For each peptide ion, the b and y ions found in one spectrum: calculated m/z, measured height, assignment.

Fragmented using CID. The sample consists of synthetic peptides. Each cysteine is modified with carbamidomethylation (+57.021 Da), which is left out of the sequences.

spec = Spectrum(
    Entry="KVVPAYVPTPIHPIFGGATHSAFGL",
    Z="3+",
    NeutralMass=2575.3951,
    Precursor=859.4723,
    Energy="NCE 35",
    mzs=np.array([248.168,316.164,327.239,336.192,379.234,407.229,424.292,459.227,478.284,494.261,495.329,532.762,583.353,589.304,631.320,637.830,651.882,658.392,700.408,706.359,732.367,756.951,757.461,803.405,811.428,830.485,860.426,887.506,910.478,917.448,923.025,955.561,960.012,973.549,1042.078,1052.614,1064.516,1077.062,1085.594,1121.113,1125.589,1165.698,1175.123,1177.600,1194.647,1223.157,1224.657,1274.653,1302.757,1411.712,1512.894,1524.796,1621.849,1716.984,1722.896,1819.949,1919.017]),
    intensities=np.array([1,1,9,1,1,1,1,1,1,1,1,1,1,1,3,9,23,3,2,5,2,4,11,1,6,6,1,1,26,4,3,3,10,3,11,1,9,3,3,6,100,10,14,2,1,1,7,21,6,1,1,1,1,1,1,1,1]),
    ion=["b5(2+)","y6(2+)","b3","y3","b7(2+)","y4","b4","y10(2+)","b9(2+)","y5","b5","y11(2+)","b11(2+)","y12(2+)","y6","y13(2+)","b12(2+)","b6","b13(2+)","y14(2+)","y7","b14(2+)","b7","y8","y16(2+)","b15(2+)","y9","b17(2+)","y18(2+)","y10","b18(2+)","b9","y19(2+)","b19(2+)","b20(2+)","b10","y11","y21(2+)","b21(2+)","b22(2+)","y22(2+)","b11","y23(2+)","y12","b23(2+)","b24(2+)","y24(2+)","y13","b12","y14","b14","y15","y16","b16","y17","y18","y19"]
)

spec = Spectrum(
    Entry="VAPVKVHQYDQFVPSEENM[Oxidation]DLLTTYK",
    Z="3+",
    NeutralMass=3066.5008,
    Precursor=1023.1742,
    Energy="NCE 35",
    mzs=np.array([310.176,313.181,366.232,367.234,411.224,427.237,430.261,495.329,500.755,512.271,557.776,569.306,594.397,622.297,625.356,633.336,706.870,730.335,731.456,738.440,756.404,778.861,804.930,828.395,848.446,853.467,859.515,901.930,912.968,965.959,977.489,1000.502,1034.510,1114.545,1137.605,1165.542,1222.084,1237.563,1243.588,1265.664,1278.626,1329.149,1351.144,1372.630,1400.679,1412.732,1459.662,1511.801,1556.715,1608.853,1655.783,1695.885,1802.852,1824.928,1930.910]),
    intensities=np.array([1,1,1,2,3,1,1,1,1,6,2,2,4,7,5,4,6,2,6,6,73,100,4,14,3,6,5,4,8,5,11,9,1,6,7,3,2,2,9,2,10,1,4,3,1,5,3,31,73,1,5,1,1,1,1]),
    ion=["y2","y5(2+)","b7(2+)","b4","y3","y7(2+)","b8(2+)","b5","y8(2+)","y4","y9(2+)","b10(2+)","b6","y10(2+)","y5","b11(2+)","b12(2+)","y12(2+)","b7","y6","b13(2+)","y13(2+)","b14(2+)","y14(2+)","b15(2+)","y7","b8","y15(2+)","b16(2+)","y16(2+)","b17(2+)","y8","b18(2+)","y9","b10","b20(2+)","b21(2+)","y20(2+)","y10","b11","b22(2+)","b23(2+)","y22(2+)","y11","y23(2+)","b12","y12","b13","y13","b14","y14","b15","y15","b16","y16"]
)

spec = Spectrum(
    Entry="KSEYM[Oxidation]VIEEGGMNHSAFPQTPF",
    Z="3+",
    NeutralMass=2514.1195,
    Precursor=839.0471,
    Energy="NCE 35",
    mzs=np.array([254.624,263.139,328.141,345.177,364.187,434.218,492.245,508.240,516.251,563.260,573.272,589.298,591.771,620.282,638.793,655.276,667.303,685.802,695.814,736.366,742.823,754.344,760.335,807.404,811.353,824.857,854.869,867.428,881.399,890.387,894.436,930.933,963.922,996.471,1004.451,1012.448,1031.495,1076.477,1125.513,1127.001,1145.537,1150.504,1175.528,1182.535,1194.020,1239.556,1333.599,1484.640,1519.663,1648.706,1761.790,1926.836]),
    intensities=np.array([1,6,1,1,3,1,1,1,1,1,1,22,2,1,1,1,1,1,1,4,4,2,1,3,5,4,1,1,1,10,1,1,100,1,1,3,1,15,2,72,1,1,3,1,13,1,1,1,1,1,1,1]),
    ion=["b4(2+)","y2","b5(2+)","b3","y3","b7(2+)","y4","b4","y9(2+)","b9(2+)","y10(2+)","y5","b10(2+)","b11(2+)","y11(2+)","b5","y12(2+)","b12(2+)","y13(2+)","y6","b13(2+)","b6","y14(2+)","y7","b14(2+)","y15(2+)","b15(2+)","b7","y16(2+)","b16(2+)","y8","y17(2+)","b17(2+)","b8","y18(2+)","b18(2+)","y9","b19(2+)","b9","b20(2+)","y10","y20(2+)","b21(2+)","b10","y21(2+)","b11","y12","b13","y14","y15","y16","b17"]
)

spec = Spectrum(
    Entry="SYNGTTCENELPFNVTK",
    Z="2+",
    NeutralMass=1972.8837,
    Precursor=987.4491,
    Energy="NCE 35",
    mzs=np.array([347.229,365.146,422.167,461.272,474.263,523.215,531.285,608.340,624.262,675.822,705.393,726.345,784.293,805.380,818.477,862.401,913.336,943.933,947.520,1027.379,1061.563,1156.421,1190.605,1269.505,1350.636,1366.558,1451.683,1513.626,1552.731,1609.753,1627.669,1723.796,1726.738,1827.785]),
    intensities=np.array([1,1,1,4,1,1,1,1,1,1,100,1,1,1,15,9,2,1,6,2,10,7,8,27,12,1,13,2,2,6,3,1,6,2]),
    ion=["y3","b3","b4","y4","y8(2+)","b5","y9(2+)","y5","b6","y11(2+)","y6","y12(2+)","b7","y14(2+)","y7","y15(2+)","b8","y16(2+)","y8","b9","y9","b10","y10","b11","y11","b12","y12","b13","y13","y14","b14","y15","b15","b16"]
)

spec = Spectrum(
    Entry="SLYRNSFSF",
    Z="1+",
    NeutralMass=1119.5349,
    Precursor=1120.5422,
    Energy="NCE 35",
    mzs=np.array([364.187,400.187,487.219,520.288,601.262,634.331,721.363,757.363,868.431,920.426,955.463,1033.510]),
    intensities=np.array([3,6,5,68,4,39,31,23,40,44,100,6]),
    ion=["b3","y3","y4","b4","y5","b5","b6","y6","b7","y7","b8","y8"]
)

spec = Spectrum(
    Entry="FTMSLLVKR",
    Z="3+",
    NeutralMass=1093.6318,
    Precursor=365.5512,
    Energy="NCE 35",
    mzs=np.array([152.111,175.119,249.123,258.187,303.214,314.729,358.245,380.164,402.282,423.765,460.767,467.196,474.289,515.366,580.280,628.450,693.364,715.482,792.432]),
    intensities=np.array([1,3,19,1,3,3,8,1,21,100,1,1,71,2,1,1,1,2,1]),
    ion=["y2(2+)","y1","b2","y4(2+)","y2","y5(2+)","y6(2+)","b3","y3","y7(2+)","b8(2+)","b4","y8(2+)","y4","b5","y5","b6","y6","b7"]
)

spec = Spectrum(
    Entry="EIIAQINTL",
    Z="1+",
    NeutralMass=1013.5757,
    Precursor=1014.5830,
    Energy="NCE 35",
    mzs=np.array([347.193,356.218,427.255,460.277,555.314,588.335,659.372,668.398,772.456,782.441,883.488,885.540]),
    intensities=np.array([1,4,8,2,28,12,19,78,17,23,100,1]),
    ion=["y3","b3","b4","y4","b5","y5","y6","b6","y7","b7","b8","y8"]
)

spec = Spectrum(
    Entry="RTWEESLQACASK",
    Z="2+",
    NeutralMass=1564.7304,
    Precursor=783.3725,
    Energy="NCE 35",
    mzs=np.array([234.145,258.156,305.182,389.200,395.180,444.235,451.722,465.213,497.237,536.250,551.270,573.278,631.285,664.308,702.321,705.322,710.320,777.392,789.353,864.424,902.437,993.467,1030.495,1101.532,1122.510,1261.563,1308.589,1332.600,1409.637,1419.632]),
    intensities=np.array([7,5,17,3,5,8,5,40,18,62,31,42,8,24,52,3,9,7,15,34,50,30,100,82,8,39,9,71,14,55]),
    ion=["y2","b2","y3","y7(2+)","b6(2+)","b3","b7(2+)","y4","y9(2+)","y5","b9(2+)","b4","b10(2+)","y6","b5","y12(2+)","b12(2+)","y7","b6","y8","b7","y9","b8","b9","y10","b10","y11","b11","y12","b12"]
)

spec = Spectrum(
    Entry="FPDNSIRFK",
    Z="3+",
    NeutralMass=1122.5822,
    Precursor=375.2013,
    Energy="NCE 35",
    mzs=np.array([147.113,245.128,282.187,294.181,325.703,360.155,382.724,415.711,440.238,450.282,474.198,488.764,489.246,561.230,563.366,650.398,674.314,764.441,830.416,879.468]),
    intensities=np.array([1,2,1,1,1,2,6,1,29,2,1,100,52,1,1,1,1,1,1,1]),
    ion=["y1","b2","y4(2+)","y2","y5(2+)","b3","y6(2+)","b7(2+)","y7(2+)","y3","b4","y8(2+)","b8(2+)","b5","y4","y5","b6","y6","b7","y7"]
)